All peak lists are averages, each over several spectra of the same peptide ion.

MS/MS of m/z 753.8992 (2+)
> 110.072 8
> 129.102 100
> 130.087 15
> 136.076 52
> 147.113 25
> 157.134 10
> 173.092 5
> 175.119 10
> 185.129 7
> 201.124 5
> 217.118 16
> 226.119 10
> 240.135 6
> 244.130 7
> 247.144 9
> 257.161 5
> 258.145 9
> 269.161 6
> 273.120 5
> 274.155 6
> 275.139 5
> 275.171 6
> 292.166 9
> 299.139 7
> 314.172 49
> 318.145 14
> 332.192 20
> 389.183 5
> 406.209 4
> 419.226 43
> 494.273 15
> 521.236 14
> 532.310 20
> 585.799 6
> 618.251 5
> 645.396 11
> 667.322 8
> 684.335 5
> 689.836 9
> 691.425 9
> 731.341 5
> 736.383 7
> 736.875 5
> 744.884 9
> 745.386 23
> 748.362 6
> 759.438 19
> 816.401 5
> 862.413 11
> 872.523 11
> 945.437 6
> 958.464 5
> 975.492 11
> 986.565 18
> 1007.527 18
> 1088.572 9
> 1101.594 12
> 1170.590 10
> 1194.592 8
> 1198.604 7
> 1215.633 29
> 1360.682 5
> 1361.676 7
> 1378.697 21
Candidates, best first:
1. KYNDNLNLLSGQK (prob. 0.99)
Modifications: none; Molecular formula: C65H107N19O22; Theoretical neutral mass: 1505.7838 Da
Marked peaks: 129.102 y1-18; 130.087 y1-17; 136.076 immonium Y; 147.113 y1; 201.124 internal LS; 257.161 y2-18; 258.145 y2-17; 273.120 internal SGQ; 274.155 b2-18; 275.139 b2-17; 275.171 y2; 292.166 b2; 332.192 y3; 389.183 b3-17; 406.209 b3; 419.226 y4; 521.236 b4; 532.310 y5; 618.251 b5-17; 645.396 y6; 731.341 b6-17; 745.386 prec-17(2+); 748.362 b6; 759.438 y7; 862.413 b7; 872.523 y8; 958.464 b8-17; 975.492 b8; 986.565 y9; 1088.572 b9; 1101.594 y10; 1198.604 y11-17; 1215.633 y11; 1360.682 b12; 1361.676 y12-17; 1378.697 y12

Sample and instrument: Source organism: Escherichia coli. The technique used to fragment the peptides was HCD.